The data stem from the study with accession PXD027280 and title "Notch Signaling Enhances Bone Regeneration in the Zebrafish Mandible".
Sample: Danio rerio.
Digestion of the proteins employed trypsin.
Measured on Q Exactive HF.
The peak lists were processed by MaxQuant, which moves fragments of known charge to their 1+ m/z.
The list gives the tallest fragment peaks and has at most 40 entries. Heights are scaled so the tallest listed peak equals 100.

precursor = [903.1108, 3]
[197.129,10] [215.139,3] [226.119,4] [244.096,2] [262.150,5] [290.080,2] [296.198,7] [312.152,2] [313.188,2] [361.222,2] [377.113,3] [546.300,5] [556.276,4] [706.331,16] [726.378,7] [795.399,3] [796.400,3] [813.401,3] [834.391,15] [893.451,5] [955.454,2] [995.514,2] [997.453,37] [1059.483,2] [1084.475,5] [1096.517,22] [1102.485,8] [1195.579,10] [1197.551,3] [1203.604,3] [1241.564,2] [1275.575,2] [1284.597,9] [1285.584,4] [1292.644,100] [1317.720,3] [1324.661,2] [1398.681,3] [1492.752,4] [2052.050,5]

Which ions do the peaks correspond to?
y2 262.15
y3 361.22
y5 546.30
y6 706.33
y7 834.39
y8 997.45
y9 1096.52
y10 1195.58
y11 1292.64
y13 1492.75
b3 313.19
b5 556.28
b7 726.38
b8 813.40
b10 1102.49
b8-18 795.40
b10-18 1084.48
b11-18 1197.55
b12-18 1284.60
b12-17 1285.58
int PV 197.13
int QD 244.10
int C[+57.0215]E 290.08
int PVV 296.20
int SC[+57.0215]E 377.11
b8-18 isotope 796.40

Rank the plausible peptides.
1) ALQDQGLSC[+57.0215]ELSLPVVYQC[+57.0215]GQVSR (confident, 99%)